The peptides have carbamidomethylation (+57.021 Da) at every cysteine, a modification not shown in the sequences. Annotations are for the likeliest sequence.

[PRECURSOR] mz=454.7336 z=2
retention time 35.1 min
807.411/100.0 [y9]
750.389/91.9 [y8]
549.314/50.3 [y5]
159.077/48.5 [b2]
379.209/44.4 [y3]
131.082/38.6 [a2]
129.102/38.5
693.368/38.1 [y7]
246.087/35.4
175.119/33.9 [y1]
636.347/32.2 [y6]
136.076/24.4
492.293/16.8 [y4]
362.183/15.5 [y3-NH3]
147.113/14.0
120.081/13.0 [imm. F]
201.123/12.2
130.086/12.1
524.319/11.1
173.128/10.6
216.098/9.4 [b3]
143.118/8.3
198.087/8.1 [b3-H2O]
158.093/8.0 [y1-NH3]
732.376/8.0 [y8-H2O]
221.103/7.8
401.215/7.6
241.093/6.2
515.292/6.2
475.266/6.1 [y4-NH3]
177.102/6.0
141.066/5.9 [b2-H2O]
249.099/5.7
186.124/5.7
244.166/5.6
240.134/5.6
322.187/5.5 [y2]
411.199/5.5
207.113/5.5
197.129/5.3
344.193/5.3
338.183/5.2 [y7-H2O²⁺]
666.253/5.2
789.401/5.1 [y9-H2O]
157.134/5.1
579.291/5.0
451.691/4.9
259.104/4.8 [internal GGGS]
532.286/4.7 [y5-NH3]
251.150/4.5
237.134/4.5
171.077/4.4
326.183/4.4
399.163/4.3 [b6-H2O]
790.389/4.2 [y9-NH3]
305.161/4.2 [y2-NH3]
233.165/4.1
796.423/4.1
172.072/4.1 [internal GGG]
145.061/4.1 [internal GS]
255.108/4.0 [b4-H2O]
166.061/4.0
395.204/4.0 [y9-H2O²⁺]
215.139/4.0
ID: TGGGSGIGFR
Probability: 0.99
Chemical formula: C38H61N13O13
Monoisotopic mass: 907.4512 Da
Backbone bonds with an ion: 9 of 9
Source protein: Peroxisomal 2,4-dienoyl-CoA reductase [(3E)-enoyl-CoA-producing] (DECR2, Q9NUI1)
Location: 34-43
Protein's organism: Homo sapiens
Precursor neutral mass: 907.453 Da
Residues whose order the peaks leave open: none

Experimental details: Sample organism: Homo sapiens. Experimental condition: clinical group: histologically normal; time: fetal; material: liver; extract: basic reversed-phase peptide fractionation; method: basic reversed-phase fractionation, LTQ Orbitrap Elite; fraction: 20. The fragmentation method was HCD.